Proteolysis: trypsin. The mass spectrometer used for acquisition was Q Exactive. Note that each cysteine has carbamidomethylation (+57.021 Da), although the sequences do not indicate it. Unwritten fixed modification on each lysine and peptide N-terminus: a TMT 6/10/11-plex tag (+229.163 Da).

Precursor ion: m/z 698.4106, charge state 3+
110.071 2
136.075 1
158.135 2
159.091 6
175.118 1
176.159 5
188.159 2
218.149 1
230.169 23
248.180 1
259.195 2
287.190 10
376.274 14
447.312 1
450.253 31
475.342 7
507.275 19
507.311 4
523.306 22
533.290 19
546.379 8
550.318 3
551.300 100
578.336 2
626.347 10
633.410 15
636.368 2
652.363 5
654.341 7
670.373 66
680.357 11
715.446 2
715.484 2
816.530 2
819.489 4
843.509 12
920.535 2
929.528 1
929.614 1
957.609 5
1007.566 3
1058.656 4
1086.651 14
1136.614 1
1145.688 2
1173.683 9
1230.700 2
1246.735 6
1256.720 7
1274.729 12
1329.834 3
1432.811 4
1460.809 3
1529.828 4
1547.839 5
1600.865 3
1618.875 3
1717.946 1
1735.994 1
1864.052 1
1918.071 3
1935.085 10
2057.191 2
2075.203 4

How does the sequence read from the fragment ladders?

The precursor appears at m/z 698.4106 with charge 3+; its neutral mass is 2092.210 Da.

y series | from C-terminus | start H2O + H+ (19.018):
y1 376.274: +357.256 = K(+229.16)
y2 475.342: +99.068 = V
y3 546.379: +71.037 = A
y4 633.410: +87.031 = S
y5 819.489: +186.079 = W
y6 920.535: +101.046 = T
y7 1007.566: +87.031 = S
y8 1136.614: +129.048 = E
y? 1735.994: +599.380 = a gap (residues unknown)
Remaining mass between the last y ion and MH+: 357.22 = Q with the terminal +229.16

b ions read from the N-terminal end; the starting point is a proton (1.007):
b2 715.484: +714.477 = tentatively K(+229.16) + Q, after taking off the terminal +229.16, order unknown
b4 957.609: +242.125 = tentatively E + L/I, order unknown
b5 1086.651: +129.042 = E
b6 1173.683: +87.032 = S
b7 1274.729: +101.046 = T
b8 1460.809: +186.080 = W
b9 1547.839: +87.030 = S
b10 1618.875: +71.036 = A
b11 1717.946: +99.071 = V
Delta mass, final b ion to full peptide (MH+ minus water): 357.26 = K(+229.16)

Joining the ladders at b 715.484 and y 1735.994: 357.25 = K(+229.16)

That gives QK(242.125 Da)ESTWSAVK; these steps do not settle the rest.

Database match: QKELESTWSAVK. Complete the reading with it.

242.125: EL, 242.127 by calculation
Calculated mass 2092.214 Da; observed 2092.210 Da.

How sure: high, 99%
Fragment matches: 159.091 is immonium W, 230.169 is intact tag, 376.274 is y1, 475.342 is y2, 546.379 is y3, 578.336 is b6-H2O^2+, 633.410 is y4, 715.484 is b2, 816.530 is a3, 819.489 is y5, 920.535 is y6, 929.614 is a4, 957.609 is b4, 1007.566 is y7, 1058.656 is a5, 1086.651 is b5, 1136.614 is y8, 1145.688 is a6, 1173.683 is b6, 1246.735 is a7, 1256.720 is b7-H2O, 1274.729 is b7, 1432.811 is a8, 1460.809 is b8, 1529.828 is b9-H2O, 1547.839 is b9, 1600.865 is b10-H2O, 1618.875 is b10, 1717.946 is b11, 1735.994 is y11